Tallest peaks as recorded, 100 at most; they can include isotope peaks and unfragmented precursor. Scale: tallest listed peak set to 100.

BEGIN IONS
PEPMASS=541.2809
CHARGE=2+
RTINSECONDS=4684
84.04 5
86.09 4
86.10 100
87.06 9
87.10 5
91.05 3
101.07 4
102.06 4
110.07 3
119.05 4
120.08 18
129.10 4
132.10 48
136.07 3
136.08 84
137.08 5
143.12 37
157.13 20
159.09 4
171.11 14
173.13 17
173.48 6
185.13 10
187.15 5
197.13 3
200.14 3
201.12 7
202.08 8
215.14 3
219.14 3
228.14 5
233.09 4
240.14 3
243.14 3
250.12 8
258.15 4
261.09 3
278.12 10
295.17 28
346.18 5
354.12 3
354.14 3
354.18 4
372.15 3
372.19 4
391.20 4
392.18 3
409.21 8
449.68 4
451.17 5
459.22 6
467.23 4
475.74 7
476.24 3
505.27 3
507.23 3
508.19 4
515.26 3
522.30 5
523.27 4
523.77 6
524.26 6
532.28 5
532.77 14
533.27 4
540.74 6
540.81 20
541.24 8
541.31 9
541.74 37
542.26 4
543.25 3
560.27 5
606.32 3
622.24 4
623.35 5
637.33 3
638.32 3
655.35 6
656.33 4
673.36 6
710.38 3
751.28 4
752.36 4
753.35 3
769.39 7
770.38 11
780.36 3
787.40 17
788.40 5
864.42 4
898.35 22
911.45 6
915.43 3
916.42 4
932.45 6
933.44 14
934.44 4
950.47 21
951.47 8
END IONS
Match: GLSNSTLNYL (confident, 99%)
PTMs: none
Molecular formula: C47H76N12O17
Bonds covered: 8 of 9
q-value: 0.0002
Source protein: LIM domain-binding protein 1 (LDB1, Q86U70)
Protein positions: 234-243
Neutral mass: 1080.547 Da
Residues whose order the peaks leave open: G1-L2
Labelled peaks: y1 132.10, y2 295.17, y3 409.21, y4 522.30, y5 623.35, y6 710.38, y8 911.45, b2 171.11, b3 258.15, b4 372.19, b5 459.22, b6 560.27, b7 673.36, b8 787.40, b9 950.47, y3-H2O 391.20, y3-NH3 392.18, y4-NH3 505.27, y5-NH3 606.32, b3-H2O 240.14, b4-H2O 354.18, b7-H2O 655.35, b7-NH3 656.33, b8-H2O 769.39, b8-NH3 770.38, b9-H2O 932.45, b9-NH3 933.44, a2 143.12, precursor-H2O++ 532.28, precursor-NH3++ 532.77, LS-CO internal 173.13, TL-CO internal 187.15, TL-H2O internal 197.13, LN-CO internal 200.14, LS internal 201.12, SN internal 202.08, TL internal 215.14, LN internal 228.14, NY-CO internal 250.12, NY internal 278.12, imm L/I 86.10, imm N 87.06, imm Y 136.08, imm L/I isotope 87.10, imm Y isotope 137.08, precursor-NH3++ isotope 533.27, b8 isotope 788.40, b9-NH3 isotope 934.44, b9 isotope 951.47

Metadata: The biological material was derived from Homo sapiens. Sample conditions: run type: fraction series; strain: SK-N-MC expressing HLA-A*02:01; material: cells; health: Ewing sarcoma; treatment: interferon gamma; dose: 100 IU/mL; time: 24 h; extract: HLA class I peptides (bb7.2 immunoprecipitation); fraction: 2. Digestion enzyme: none used. Fragmentation was carried out by HCD, with Orbitrap Fusion as the instrument.